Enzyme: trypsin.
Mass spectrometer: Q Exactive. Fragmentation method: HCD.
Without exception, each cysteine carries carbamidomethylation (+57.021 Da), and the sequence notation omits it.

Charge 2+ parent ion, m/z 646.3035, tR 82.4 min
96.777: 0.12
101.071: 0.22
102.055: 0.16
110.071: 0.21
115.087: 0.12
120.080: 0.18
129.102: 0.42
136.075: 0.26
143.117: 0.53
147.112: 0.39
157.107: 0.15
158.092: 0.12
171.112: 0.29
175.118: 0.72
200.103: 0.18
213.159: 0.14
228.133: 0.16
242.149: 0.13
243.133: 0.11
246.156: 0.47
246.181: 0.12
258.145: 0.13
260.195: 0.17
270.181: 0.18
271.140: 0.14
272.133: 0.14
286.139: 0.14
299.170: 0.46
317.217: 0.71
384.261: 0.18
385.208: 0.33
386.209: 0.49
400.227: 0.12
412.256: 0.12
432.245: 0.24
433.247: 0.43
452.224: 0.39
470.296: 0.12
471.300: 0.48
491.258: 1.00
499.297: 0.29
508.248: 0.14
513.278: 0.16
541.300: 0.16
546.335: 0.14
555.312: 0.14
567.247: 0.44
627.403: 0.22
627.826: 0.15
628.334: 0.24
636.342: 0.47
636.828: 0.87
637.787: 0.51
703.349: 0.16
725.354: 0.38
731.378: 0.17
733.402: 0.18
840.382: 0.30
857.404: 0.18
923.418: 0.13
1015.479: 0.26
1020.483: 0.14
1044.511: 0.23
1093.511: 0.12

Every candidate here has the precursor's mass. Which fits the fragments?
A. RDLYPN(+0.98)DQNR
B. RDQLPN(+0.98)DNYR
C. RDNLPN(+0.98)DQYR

B; RDQLPN(+0.98)DNYR.

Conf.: 99%
Identified fragments: 101.071 -> imm(Q), 136.075 -> imm(Y), 157.107 -> y1-H2O+, 158.092 -> y1-NH3+, 175.118 -> y1+, 272.133 -> b2+, 452.224 -> y3+, 513.278 -> b4+, 567.247 -> y4+, 637.787 -> precursor-NH3++, 725.354 -> b6+, 840.382 -> b7+, 1020.483 -> y8+